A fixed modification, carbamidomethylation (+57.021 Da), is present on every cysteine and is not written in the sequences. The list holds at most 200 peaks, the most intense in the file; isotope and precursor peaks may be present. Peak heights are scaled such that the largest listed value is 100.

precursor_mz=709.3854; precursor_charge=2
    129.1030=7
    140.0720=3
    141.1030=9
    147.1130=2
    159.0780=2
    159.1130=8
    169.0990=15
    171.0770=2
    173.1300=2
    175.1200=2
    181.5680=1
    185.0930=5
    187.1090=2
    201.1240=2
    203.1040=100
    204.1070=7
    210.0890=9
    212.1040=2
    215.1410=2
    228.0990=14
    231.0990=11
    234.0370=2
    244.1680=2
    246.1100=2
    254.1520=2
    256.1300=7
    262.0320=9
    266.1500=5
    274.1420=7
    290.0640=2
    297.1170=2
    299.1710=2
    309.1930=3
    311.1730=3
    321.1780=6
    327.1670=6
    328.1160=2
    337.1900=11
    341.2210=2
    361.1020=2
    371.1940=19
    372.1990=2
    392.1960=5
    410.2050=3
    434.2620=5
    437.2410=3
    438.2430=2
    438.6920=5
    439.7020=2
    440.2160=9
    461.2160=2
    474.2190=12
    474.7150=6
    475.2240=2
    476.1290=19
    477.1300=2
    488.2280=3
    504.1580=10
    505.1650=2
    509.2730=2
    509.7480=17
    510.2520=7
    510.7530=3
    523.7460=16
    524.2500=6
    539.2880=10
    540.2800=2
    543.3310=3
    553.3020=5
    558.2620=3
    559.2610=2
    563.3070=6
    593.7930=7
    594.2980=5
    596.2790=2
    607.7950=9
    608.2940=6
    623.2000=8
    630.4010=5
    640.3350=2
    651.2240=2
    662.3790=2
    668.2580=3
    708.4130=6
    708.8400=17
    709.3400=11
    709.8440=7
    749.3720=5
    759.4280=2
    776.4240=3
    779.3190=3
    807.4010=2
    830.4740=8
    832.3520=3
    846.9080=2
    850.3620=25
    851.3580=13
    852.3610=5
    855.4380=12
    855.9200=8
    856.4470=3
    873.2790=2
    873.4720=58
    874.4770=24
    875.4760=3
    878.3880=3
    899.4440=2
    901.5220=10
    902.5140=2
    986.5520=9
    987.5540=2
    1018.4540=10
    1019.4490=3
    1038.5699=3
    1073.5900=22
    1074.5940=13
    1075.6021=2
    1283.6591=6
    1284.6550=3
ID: ASSVSLPNVEISSK, 99%
PTMs: none
Calculated monoisotopic mass: 1416.7460 Da
Share of listed intensity explained: 26%
Backbone bonds with an ion: 11 of 13
Observed mass: 1416.756 Da
Peak labels:
y1-18	129.1030
y1	147.1130
b2	159.0780
b3-18	228.0990
b3	246.1100
internal SSV-18	256.1300
internal SSV	274.1420
internal PNV	311.1730
y3	321.1780
b4-18	327.1670
y4	434.2620
y8(2+)	437.2410
internal PNVE	440.2160
internal PNVEI	553.3020
y5	563.3070
internal PNVEIS	640.3350
y6	662.3790
y7	776.4240
y8	873.4720
y8+i	874.4770
y8+2i	875.4760
y9	986.5520
y9+i	987.5540
y10	1073.5900
y10+i	1074.5940
y10+2i	1075.6021

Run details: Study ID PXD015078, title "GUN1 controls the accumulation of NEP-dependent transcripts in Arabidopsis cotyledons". Taxonomy: Arabidopsis thaliana. Experimental condition: strain: Col-0; genotype: wild type; material: seedlings (cotyledons); treatment: lincomycin; time: 6 days after sowing; extract: soluble protein fraction. Cleaved with trypsin. For these measurements the instrument was Q Exactive.